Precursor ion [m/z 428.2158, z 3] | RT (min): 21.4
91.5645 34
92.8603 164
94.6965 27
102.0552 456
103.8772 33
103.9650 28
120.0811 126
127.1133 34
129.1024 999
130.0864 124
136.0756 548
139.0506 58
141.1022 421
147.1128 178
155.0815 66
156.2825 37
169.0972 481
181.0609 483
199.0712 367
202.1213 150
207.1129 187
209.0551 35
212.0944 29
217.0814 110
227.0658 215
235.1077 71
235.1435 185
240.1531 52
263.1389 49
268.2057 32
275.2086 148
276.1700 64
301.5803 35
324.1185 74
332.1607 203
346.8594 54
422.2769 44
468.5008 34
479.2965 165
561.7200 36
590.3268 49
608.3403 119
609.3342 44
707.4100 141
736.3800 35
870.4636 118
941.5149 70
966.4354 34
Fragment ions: [(147.11, "y1"), (275.21, "y2"), (422.28, "y3"), (479.30, "y4"), (240.15, "y4++"), (608.34, "y5"), (707.41, "y6"), (870.46, "y7"), (941.51, "y8"), (346.86, "y9+++"), (129.10, "y1-H2O"), (130.09, "y1-NH3"), (590.33, "y5-H2O"), (227.07, "b2-H2O"), (324.12, "b3-H2O"), (102.06, "a1"), (217.08, "a2"), (332.16, "internal PAY"), (120.08, "imm(F)"), (136.08, "imm(Y)")]
Rank 1: EDPAYVEGFKK (prob. 99%)
Modifications: none
Formula: C59H87N13O19
Bond coverage: 9 of 10
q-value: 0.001
Protein: C-type cytochrome (F7D13_15310, A0ABX6EN27)
Residues: 152-162
Neutral mass: 1281.626 Da

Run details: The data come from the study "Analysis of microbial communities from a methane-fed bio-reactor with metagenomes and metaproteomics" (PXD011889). The sample: organism: bioreactor microbial community (Methylocystis, Pseudoxanthomonas, Meiothermus); treatment: methane with selenate as electron acceptor. Digestion: trypsin. Fragmentation by HCD; spectra measured on Q Exactive Plus.